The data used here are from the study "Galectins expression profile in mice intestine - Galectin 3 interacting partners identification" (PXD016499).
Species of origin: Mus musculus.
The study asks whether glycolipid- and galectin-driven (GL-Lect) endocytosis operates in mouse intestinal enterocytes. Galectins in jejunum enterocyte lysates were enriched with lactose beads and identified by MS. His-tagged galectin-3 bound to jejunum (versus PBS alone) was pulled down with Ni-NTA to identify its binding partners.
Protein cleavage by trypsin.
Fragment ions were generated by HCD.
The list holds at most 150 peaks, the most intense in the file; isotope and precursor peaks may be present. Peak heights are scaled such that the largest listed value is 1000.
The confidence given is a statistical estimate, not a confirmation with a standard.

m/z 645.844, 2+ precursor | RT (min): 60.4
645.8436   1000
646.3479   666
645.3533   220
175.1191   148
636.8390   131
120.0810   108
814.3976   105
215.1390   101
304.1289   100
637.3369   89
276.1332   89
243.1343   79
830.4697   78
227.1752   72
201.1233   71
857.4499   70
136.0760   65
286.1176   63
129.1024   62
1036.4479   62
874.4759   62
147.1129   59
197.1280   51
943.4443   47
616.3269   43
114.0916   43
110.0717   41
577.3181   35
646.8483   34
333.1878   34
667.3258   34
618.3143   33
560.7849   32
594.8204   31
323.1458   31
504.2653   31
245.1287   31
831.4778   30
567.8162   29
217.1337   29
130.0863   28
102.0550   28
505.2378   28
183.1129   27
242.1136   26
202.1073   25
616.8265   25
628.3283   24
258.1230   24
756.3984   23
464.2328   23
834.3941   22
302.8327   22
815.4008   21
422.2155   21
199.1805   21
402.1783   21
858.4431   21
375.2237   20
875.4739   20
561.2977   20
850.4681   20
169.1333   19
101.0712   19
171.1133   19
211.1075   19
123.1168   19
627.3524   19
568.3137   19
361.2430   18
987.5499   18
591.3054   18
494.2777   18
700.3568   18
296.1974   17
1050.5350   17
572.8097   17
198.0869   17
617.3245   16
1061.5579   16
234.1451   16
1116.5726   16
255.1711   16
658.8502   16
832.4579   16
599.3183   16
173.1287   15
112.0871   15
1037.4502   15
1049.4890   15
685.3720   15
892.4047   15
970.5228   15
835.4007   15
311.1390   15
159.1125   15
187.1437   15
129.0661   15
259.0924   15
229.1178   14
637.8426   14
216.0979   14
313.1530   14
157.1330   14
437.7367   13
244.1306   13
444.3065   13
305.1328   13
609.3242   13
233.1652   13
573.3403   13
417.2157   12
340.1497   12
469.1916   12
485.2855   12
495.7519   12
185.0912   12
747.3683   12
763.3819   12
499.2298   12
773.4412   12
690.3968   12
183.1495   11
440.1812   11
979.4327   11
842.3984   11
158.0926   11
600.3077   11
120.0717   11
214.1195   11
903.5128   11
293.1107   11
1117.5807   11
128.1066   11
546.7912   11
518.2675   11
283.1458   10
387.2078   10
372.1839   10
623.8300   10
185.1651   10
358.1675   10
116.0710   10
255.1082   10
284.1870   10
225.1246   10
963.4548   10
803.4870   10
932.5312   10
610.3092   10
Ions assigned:
  175.1191 y1 +R
  444.3065 y3 +LR
  573.3403 y4 +E
  874.4759 y7 +TAE
  437.7367 y7^2
  987.5499 y8 +I
  494.2777 y8^2
  567.8162 y9^2 +F
  304.1289 b2 +[Acetyl]-NF
  417.2157 b3 +I
  518.2675 b4 +T
  1116.5726 b9
  158.0926 y1-17
  685.3720 y5-17
  756.3984 y6-17
  857.4499 y7-17
  970.5228 y8-17
  485.2855 y8-18^2
  286.1176 b2-18
  943.4443 b8-17
  129.0661 a1
  276.1332 a2
  636.8390 p-18^2
  645.8436 p^2
  102.0550 Imm-E
  112.0871 Imm-R-17
  120.0810 Imm-F
  305.1328 b2+i
  568.3137 y9^2+i
  637.3369 p-18^2+i
  637.8426 p-18^2+2i
  646.3479 p^2+i
  646.8483 p^2+2i
  875.4739 y7+i
  1117.5807 b9+i
Peptide candidates:
#1 [Acetyl]-NFITAEELRR (85%)
#2 none of these (15%)
PTMs: acetylation on the N-terminus; Molecular formula: C56H91N17O18; Calculated monoisotopic mass: 1289.6728 Da; Explained intensity: 51%; Protein: Alpha-actinin-4 (Actn4, P57780); Taxon: Mus musculus; Measured neutral mass: 1289.673 Da; Stretches of unproven order: A5-E6, L8-R9